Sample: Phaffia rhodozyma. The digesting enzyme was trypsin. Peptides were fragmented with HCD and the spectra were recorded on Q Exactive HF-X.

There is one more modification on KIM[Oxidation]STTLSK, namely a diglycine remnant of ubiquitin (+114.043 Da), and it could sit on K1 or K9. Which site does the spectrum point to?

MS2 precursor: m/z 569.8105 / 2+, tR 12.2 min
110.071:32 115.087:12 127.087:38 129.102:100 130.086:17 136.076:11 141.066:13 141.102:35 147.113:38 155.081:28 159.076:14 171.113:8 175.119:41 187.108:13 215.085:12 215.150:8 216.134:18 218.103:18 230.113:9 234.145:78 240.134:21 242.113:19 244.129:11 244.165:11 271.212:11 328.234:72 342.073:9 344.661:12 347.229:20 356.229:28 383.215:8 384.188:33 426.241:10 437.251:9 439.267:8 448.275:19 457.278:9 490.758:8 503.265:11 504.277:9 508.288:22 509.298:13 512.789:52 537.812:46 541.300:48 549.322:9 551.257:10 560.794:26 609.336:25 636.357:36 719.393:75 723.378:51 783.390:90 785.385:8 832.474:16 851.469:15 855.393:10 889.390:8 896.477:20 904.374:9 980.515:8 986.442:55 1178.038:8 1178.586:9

The site is K1, and the peptide is written K[GG]IM[Oxidation]STTLSK. Ion(s) y1 at 147.113, y2 at 234.145 and y7 at 783.390: match for K1, no match for K9.

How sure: very high
Annotated peaks: 147.11: y1 | 234.15: y2 | 347.23: y3 | 448.28: y4 | 549.32: y5 | 636.36: y6 | 783.39: y7 | 896.48: y8 | 356.23: b2 | 503.27: b3 | 129.10: y1-H2O | 130.09: y1-NH3 | 216.13: y2-H2O | 719.39: y7-CH4SO | 832.47: y8-CH4SO | 439.27: b3-CH4SO | 215.15: a1 | 328.23: a2 | 537.81: parent-CH4SO++